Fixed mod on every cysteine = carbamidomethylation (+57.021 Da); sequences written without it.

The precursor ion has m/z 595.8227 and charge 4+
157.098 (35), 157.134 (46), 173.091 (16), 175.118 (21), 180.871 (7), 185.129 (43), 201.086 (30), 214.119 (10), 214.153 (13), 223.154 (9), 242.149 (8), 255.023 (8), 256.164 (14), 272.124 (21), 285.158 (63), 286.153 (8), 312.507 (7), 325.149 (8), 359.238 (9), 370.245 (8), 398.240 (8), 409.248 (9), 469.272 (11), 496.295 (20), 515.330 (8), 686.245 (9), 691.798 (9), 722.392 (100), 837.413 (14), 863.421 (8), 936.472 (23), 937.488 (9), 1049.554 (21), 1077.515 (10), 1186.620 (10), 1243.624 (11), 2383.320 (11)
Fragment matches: 157.098 b2, 157.134 internal-LA-CO, 173.091 internal-AE-CO, 175.118 y1, 185.129 internal-LA, 201.086 internal-AE, 214.119 internal-AAA, 214.153 internal-QL-CO, 242.149 internal-QL, 256.164 internal-AIA, 272.124 internal-AEA, 285.158 b3, 359.238 y3, 370.245 a4, 398.240 b4, 469.272 b5, 496.295 y4, 722.392 y6, 837.413 y7, 936.472 y8, 1049.554 y9, 1186.620 y10, 1243.624 y11
Rank 1: GVQLAIAEAAAAAGHLVDPEHAIR - 99%
Mods: none | Elemental formula: C104H170N32O32 | Calculated monoisotopic mass: 2379.2659 Da | Precursor mass error: -1.8 ppm | Explained intensity: 82% | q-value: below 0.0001 | Protein match: Possible arylsulfatase AtsD (Aryl-sulfate sulphohydrolase) (Arylsulphatase) (atsD, I6XVW9) | Location: 758-781 | Protein's organism: Mycobacterium tuberculosis

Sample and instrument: Sampled organism(s): Mycobacterium tuberculosis. Sample conditions: material: cells; medium: Middlebrook 7H9 with OADC; extract: whole-cell lysate, in-gel trypsin digest. Enzyme used for proteolysis: trypsin. Analysis was carried out on Q Exactive.